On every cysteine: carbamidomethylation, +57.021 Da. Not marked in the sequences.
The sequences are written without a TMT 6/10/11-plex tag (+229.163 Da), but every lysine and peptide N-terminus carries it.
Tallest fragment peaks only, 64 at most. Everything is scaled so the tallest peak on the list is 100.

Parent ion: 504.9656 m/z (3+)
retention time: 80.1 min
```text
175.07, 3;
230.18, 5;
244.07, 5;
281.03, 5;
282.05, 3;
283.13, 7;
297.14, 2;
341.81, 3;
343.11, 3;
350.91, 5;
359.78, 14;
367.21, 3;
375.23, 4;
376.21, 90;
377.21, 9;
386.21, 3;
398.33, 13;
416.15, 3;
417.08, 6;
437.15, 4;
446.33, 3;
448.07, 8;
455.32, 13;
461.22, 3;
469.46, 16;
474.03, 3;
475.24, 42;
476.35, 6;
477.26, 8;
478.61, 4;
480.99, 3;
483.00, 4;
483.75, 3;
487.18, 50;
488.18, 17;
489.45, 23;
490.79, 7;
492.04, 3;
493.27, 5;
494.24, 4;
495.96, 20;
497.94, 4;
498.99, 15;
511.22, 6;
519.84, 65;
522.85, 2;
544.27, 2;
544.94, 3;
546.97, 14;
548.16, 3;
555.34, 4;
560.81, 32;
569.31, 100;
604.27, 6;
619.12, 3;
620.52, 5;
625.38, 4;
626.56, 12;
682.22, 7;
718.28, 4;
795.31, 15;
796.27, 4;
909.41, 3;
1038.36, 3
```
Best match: AFSFLNEVK - very strong, 99%
Modified residues: only the fixed ones; Monoisotopic mass: 1511.8754 Da; Backbone bonds with an ion: 7 of 8; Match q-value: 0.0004; From protein: Vesicle-associated membrane protein 7 (Vamp7, P70280); Location: 75-83; Taxon: Mus musculus; Residues whose order the peaks leave open: A1-F2
Fragment ions:
376.21 → y1
475.24 → y2
604.27 → y3
718.28 → y4
359.78 → y4++
416.15 → y5++
489.45 → y6++
448.07 → b2
682.22 → b4
795.31 → b5
398.33 → b5++
909.41 → b6
455.32 → b6++
1038.36 → b7
519.84 → b7++
569.31 → b8++
498.99 → p-H2O+++
377.21 → y1 isotope
476.35 → y2 isotope
796.27 → b5 isotope

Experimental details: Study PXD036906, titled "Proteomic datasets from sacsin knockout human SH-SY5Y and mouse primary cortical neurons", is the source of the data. Taxon: Mus musculus. Digestion: trypsin. Acquired with CID fragmentation. The fragment scans are low resolution (about ±0.5 m/z).